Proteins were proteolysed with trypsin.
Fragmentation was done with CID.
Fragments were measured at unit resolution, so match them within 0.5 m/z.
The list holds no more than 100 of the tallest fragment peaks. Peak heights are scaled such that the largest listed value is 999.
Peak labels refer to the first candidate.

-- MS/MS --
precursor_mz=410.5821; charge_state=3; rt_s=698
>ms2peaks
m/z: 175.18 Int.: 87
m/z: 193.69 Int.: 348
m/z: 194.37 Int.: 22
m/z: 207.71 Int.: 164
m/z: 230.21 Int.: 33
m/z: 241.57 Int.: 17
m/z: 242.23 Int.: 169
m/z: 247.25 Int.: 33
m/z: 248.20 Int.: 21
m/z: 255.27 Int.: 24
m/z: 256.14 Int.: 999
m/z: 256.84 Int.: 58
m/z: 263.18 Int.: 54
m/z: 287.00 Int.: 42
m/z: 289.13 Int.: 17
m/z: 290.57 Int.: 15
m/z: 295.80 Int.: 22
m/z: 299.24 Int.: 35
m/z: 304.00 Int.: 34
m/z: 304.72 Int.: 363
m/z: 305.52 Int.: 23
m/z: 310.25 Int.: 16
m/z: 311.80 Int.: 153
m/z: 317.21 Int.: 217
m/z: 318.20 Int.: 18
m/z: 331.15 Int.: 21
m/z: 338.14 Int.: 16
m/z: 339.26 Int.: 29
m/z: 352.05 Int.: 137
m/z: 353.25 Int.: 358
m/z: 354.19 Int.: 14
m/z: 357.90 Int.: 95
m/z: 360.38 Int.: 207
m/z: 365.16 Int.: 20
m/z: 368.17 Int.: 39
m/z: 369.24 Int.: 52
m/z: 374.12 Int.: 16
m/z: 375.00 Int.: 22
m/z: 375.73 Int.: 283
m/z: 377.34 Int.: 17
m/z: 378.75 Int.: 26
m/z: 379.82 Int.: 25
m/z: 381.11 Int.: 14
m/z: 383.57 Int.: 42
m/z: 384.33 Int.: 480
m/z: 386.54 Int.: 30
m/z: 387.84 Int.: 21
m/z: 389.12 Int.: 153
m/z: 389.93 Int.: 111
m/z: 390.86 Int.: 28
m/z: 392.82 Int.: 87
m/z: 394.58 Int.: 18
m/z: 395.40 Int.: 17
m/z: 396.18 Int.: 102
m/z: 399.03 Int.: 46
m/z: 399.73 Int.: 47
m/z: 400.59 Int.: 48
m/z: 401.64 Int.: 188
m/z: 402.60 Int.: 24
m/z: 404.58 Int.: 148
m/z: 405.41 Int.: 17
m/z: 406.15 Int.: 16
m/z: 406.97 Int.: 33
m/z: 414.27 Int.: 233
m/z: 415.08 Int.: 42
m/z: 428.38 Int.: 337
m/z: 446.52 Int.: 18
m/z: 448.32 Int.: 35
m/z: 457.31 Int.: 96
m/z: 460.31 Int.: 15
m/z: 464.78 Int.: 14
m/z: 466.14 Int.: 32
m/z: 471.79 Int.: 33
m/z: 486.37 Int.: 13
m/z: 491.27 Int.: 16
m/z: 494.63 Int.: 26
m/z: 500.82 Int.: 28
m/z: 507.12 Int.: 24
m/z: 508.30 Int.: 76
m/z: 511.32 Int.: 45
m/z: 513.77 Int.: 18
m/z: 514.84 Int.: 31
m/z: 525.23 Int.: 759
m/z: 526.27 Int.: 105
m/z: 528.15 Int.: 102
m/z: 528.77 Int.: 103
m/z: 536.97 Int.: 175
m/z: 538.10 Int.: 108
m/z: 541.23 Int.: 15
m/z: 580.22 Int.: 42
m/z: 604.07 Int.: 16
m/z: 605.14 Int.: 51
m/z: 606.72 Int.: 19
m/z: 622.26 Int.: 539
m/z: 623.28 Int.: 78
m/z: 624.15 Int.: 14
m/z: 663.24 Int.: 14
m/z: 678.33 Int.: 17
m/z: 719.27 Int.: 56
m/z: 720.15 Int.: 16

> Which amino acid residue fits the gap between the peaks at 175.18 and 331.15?
Difference 155.97, in line with arginine (R) (residue mass 156.10).

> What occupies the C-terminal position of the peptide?
R, that is, arginine.

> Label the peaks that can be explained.
y1: 175.18
b4++: 304.72
y5++: 311.80
b1: 317.21
y2: 331.15
b5++: 353.25
y6++: 360.38
b6-H2O++: 392.82
b2-H2O: 396.18
b6++: 401.64
p-H2O+++: 404.58
b2: 414.27
b2 13C: 415.08
y3: 428.38
y8++: 457.31
b3: 511.32
y4: 525.23
y4 13C: 526.27
b8++: 528.77
y5: 622.26
y5 13C: 623.28

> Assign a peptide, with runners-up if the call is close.
[TMT6plex]-SPPPPPPRR
Match confidence: 99%